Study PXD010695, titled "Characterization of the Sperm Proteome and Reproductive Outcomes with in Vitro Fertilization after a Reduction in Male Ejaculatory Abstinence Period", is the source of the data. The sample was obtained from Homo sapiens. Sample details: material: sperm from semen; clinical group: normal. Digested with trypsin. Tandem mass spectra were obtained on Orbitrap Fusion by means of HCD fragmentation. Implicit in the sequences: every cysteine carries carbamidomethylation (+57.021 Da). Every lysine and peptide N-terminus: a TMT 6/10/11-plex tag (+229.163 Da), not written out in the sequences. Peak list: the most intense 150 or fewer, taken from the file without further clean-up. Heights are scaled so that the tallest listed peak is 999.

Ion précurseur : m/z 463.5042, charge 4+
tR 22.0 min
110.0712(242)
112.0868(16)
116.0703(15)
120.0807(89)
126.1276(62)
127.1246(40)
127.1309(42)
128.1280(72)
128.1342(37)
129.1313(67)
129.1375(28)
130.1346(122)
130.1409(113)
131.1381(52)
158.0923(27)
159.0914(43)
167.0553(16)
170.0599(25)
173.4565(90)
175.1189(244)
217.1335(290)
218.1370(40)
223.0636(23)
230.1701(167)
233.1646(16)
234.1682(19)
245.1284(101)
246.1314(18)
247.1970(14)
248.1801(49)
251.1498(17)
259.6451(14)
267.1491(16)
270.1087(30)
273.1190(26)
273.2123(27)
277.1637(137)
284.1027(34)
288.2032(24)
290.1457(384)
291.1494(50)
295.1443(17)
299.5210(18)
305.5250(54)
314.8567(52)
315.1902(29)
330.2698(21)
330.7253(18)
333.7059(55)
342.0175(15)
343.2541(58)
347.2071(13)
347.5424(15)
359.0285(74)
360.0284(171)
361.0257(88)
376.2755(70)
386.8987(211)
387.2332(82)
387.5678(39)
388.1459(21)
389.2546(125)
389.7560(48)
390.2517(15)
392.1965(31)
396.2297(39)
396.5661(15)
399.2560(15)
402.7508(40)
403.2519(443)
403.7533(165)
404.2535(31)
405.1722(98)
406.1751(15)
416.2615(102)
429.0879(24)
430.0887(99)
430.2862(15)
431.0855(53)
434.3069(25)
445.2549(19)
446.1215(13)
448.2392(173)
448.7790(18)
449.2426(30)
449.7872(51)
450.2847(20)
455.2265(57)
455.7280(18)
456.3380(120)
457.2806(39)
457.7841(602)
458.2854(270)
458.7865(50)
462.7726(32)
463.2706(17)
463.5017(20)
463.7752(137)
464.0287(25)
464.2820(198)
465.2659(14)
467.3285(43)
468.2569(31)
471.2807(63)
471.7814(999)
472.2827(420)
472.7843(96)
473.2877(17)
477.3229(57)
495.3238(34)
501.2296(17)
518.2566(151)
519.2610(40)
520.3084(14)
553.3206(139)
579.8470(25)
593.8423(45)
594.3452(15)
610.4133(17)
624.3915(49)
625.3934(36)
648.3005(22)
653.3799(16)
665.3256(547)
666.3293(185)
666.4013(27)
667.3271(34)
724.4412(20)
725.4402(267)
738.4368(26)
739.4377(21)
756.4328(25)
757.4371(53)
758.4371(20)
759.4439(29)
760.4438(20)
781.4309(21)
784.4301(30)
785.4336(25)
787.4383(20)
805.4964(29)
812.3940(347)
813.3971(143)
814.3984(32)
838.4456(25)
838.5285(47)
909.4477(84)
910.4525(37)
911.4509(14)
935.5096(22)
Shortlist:
#1 W[Dioxidation]KHPFFLDDR (good, 90%)
PTMs: dioxidation on W1; Elemental formula: C82[13C]8H129N19[15N]2O21; Monoisotopic mass: 1849.9881 Da; Precursor mass error: -0.2 ppm; Matched intensity: 60%; Backbone bonds with an ion: 9 of 9; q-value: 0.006; Protein match: Acid ceramidase (ASAH1, Q13510); Species: Homo sapiens; Order not shown by the fragments: none
Fragment matches: 110.0712 H immonium, 112.0868 R-17 immonium, 120.0807 F immonium, 126.1276 reporter, 127.1246 reporter, 127.1309 reporter, 128.1280 reporter, 128.1342 reporter, 129.1313 reporter, 129.1375 reporter, 130.1346 reporter, 130.1409 reporter, 131.1381 reporter, 158.0923 y1-17, 159.0914 W immonium, 175.1189 y1, 217.1335 int. PF-28, 218.1370 int. PF-28 13C, 230.1701 cleaved tag, 245.1284 int. PF, 246.1314 int. PF 13C, 267.1491 int. FF-28, 273.1190 y2-17, 290.1457 y2, 291.1494 y2 13C, 295.1443 int. FF, 314.8567 b3^3+, 315.1902 b3^3+ 13C, 347.2071 b4^3+, 347.5424 b4^3+ 13C, 388.1459 y3-17, 392.1965 int. PFF, 396.2297 b5^3+, 396.5661 b5^3+ 13C, 403.2519 b2^2+, 403.7533 b2^2+ 13C, 404.2535 b2^2+ 13C2, 405.1722 y3, 406.1751 y3 13C, 445.2549 b6^3+, 448.2392 b1, 449.2426 b1 13C, 455.2265 y7^2+, 455.7280 y7^2+ 13C, 463.5017 precursor^4+, 467.3285 int. KH-28, 471.7814 b3^2+, 472.2827 b3^2+ 13C, 472.7843 b3^2+ 13C2, 473.2877 b3^2+ 13C3, 495.3238 int. KH, 501.2296 y4-17, 518.2566 y4, 519.2610 y4 13C, 520.3084 b4^2+, 593.8423 b5^2+, 594.3452 b5^2+ 13C, 648.3005 y5-17, 665.3256 y5, 666.3293 y5 13C, 667.3271 y5 13C2, 781.4309 b8^2+, 805.4964 b2, 812.3940 y6, 813.3971 y6 13C, 814.3984 y6 13C2, 909.4477 y7, 910.4525 y7 13C, 911.4509 y7 13C2